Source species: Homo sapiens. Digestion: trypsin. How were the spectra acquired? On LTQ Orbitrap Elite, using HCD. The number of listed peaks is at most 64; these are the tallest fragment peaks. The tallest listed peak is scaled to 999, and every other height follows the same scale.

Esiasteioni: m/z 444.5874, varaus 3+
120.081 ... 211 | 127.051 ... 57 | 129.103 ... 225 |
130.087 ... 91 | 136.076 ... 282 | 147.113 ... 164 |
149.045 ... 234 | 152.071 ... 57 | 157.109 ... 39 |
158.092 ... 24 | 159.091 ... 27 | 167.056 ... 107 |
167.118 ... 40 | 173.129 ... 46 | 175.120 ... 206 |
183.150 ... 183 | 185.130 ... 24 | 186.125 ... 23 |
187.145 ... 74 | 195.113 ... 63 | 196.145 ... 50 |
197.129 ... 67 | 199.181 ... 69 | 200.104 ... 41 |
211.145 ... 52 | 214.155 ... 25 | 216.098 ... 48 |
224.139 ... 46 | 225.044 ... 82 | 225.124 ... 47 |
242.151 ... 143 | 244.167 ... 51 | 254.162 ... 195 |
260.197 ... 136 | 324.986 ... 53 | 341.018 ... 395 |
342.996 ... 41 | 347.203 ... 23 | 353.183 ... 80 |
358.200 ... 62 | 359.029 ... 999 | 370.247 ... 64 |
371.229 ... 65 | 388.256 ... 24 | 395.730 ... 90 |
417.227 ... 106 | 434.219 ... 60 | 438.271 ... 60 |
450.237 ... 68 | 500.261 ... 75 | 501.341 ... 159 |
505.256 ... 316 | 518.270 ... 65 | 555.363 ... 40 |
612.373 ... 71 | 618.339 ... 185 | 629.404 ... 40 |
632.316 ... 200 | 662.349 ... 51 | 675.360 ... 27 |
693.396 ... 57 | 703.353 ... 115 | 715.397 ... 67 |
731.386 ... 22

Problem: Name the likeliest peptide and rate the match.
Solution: RPYTNAQIQIK [high, 99%]

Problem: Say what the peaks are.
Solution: 129.103 y1-18; 130.087 y1-17; 136.076 imm Y; 147.113 y1; 254.162 b2; 260.197 y2; 370.247 y3-18; 371.229 y3-17; 388.256 y3; 417.227 b3; 500.261 b4-18; 501.341 y4; 518.270 b4; 612.373 y5-17; 629.404 y5; 632.316 b5; 675.360 a6; 703.353 b6

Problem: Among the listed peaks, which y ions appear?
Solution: y1, y2, y3, y4 and y5.

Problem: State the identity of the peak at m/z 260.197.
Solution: The ion y2 gives the peak at m/z 260.197; it corresponds to the last 2 residues (IK), charge 1+.

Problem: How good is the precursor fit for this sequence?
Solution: Calculated m/z 444.5859 implies an error of +3.5 ppm.

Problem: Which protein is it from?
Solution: Cell division cycle 7-related protein kinase (CDC7, O00311), residues 258 to 268.